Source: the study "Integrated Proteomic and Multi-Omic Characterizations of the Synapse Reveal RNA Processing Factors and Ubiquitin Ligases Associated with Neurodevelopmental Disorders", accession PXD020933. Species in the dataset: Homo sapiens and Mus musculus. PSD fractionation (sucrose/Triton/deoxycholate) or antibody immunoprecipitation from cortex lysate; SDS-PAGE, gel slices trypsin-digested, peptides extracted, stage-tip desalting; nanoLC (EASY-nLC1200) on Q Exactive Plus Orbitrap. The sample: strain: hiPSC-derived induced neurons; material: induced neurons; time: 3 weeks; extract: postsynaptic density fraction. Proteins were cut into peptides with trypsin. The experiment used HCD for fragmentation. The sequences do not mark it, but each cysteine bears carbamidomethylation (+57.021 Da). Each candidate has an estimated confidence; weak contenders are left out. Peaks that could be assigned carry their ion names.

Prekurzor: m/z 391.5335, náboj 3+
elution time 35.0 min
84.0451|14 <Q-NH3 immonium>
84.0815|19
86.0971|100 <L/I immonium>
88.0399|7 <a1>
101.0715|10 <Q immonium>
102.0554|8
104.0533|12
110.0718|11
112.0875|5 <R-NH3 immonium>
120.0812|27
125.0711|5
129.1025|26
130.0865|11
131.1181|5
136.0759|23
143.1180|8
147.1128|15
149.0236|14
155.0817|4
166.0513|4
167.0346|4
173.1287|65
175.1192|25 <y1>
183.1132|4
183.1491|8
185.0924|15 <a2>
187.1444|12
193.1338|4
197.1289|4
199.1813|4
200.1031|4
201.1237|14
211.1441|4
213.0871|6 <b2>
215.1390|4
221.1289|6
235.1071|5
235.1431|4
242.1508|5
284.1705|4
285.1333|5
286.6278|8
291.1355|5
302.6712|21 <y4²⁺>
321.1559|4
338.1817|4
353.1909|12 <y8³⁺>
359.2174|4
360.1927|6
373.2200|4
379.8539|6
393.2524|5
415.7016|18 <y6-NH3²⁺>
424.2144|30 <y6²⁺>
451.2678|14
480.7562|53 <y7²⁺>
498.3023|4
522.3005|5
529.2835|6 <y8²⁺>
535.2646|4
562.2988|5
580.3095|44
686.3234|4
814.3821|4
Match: DPLQDICRR
Assignment confidence: 99%
Modified residues: only the fixed ones
Error: +1.6 ppm
Source protein: Glucose 1,6-bisphosphate synthase (PGM2L1, Q6PCE3)
Organism: Homo sapiens
Measured neutral mass: 1171.579 Da
Order not shown by the fragments: Q4-D5, I6-R8